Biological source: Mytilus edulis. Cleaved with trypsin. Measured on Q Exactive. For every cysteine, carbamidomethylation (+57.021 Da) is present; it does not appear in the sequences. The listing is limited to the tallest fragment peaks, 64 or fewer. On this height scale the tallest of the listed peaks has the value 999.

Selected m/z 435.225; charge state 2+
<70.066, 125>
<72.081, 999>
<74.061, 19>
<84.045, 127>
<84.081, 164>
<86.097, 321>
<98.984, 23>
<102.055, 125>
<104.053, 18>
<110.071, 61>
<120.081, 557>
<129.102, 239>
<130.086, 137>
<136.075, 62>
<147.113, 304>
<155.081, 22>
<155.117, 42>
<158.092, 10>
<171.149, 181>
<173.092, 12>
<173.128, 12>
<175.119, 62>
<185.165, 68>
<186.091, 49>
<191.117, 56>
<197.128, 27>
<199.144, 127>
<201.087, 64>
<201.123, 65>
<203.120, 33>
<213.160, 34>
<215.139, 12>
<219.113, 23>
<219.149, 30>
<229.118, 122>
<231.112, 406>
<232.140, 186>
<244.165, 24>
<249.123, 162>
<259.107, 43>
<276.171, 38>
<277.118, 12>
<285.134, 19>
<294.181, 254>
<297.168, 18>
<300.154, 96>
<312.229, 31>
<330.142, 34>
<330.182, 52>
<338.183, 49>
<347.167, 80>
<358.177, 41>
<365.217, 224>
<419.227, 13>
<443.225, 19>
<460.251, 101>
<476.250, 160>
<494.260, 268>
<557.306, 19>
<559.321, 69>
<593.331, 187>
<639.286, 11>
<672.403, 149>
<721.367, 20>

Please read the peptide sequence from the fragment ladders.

Precursor m/z 435.225 at 2+ works out to 868.435 Da neutral mass.

y series (read from the C-terminus; start 19.018, water plus a proton):
y1 147.113: +128.095 = K
y2 294.181: +147.068 = F
y3 365.217: +71.036 = A
y4 494.260: +129.043 = E
y5 593.331: +99.071 = V
Mass difference, last y ion to MH+: 276.11 = possibly E + F (order not shown)

Partial sequence: <276.11>VEAFK.

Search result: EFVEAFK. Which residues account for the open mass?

276.11 Da is EF, whose residues add up to 276.111.
Total: 868.433 Da calculated, 868.435 Da from the precursor.

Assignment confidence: very strong, 99%
Peak annotations: {"immonium V": 72.081, "immonium E-H2O": 84.045, "immonium K-NH3": 84.081, "a1+": 102.055, "immonium F": 120.081, "y1-H2O+": 129.102, "y1-NH3+": 130.086, "y1+": 147.113, "int(EA-CO)": 173.092, "int(AF-CO)": 191.117, "int(EA)": 201.087, "int(VE-CO)": 201.123, "int(AF)": 219.113, "int(VE)": 229.118, "a2+": 249.123, "b2-H2O+": 259.107, "y2-H2O+": 276.171, "b2+": 277.118, "y2+": 294.181, "y5++": 297.168, "int(VEA)": 300.154, "b3-H2O+": 358.177, "y3+": 365.217, "y4-H2O+": 476.250, "y4+": 494.260, "y5+": 593.331}